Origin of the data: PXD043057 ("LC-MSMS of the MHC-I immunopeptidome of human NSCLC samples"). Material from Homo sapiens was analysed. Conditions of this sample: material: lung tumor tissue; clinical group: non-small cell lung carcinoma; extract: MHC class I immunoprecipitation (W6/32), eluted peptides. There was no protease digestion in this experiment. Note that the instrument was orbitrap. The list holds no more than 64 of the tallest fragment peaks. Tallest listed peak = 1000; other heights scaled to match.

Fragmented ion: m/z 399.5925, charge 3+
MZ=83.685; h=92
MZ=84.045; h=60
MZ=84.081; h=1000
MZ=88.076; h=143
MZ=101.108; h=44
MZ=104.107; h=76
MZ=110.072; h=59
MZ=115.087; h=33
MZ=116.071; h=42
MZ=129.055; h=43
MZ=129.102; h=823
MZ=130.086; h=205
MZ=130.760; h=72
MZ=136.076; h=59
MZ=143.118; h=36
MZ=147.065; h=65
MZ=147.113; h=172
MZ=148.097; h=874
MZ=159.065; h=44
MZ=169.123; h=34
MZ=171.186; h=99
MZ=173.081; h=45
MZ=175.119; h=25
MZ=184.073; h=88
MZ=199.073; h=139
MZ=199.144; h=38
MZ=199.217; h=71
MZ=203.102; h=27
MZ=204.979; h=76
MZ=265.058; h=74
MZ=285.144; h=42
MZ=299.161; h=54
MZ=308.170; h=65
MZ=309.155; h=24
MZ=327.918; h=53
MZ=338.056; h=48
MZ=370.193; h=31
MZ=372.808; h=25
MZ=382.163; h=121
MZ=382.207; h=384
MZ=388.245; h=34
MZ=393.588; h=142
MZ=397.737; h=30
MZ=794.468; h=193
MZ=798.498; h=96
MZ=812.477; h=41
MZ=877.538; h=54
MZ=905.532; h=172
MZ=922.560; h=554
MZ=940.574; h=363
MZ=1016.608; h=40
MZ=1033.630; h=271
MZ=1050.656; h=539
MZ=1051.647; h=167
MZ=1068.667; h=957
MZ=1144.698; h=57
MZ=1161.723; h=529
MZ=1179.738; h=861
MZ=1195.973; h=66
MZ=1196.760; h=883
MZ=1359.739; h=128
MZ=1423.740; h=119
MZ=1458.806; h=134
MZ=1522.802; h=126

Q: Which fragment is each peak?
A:
147.113  y1
812.477  y6
940.574  y7
1068.667  y8
129.102  b2++
922.560  b7
1050.656  b8
130.086  y1-NH3
794.468  y6-H2O
397.737  y6-H2O++
1051.647  y8-NH3
905.532  b7-NH3
1033.630  b8-NH3
101.108  a1
393.588  precursor-H2O+++
1196.760  precursor
84.081  imm K-NH3

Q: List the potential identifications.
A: KKKRFSFKK
Chance of being right: 95%
Other candidates: none

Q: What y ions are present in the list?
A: y1, y6, y7 and y8.

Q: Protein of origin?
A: Myristoylated alanine-rich C-kinase substrate (MARCKS, P29966), residues 154 to 162.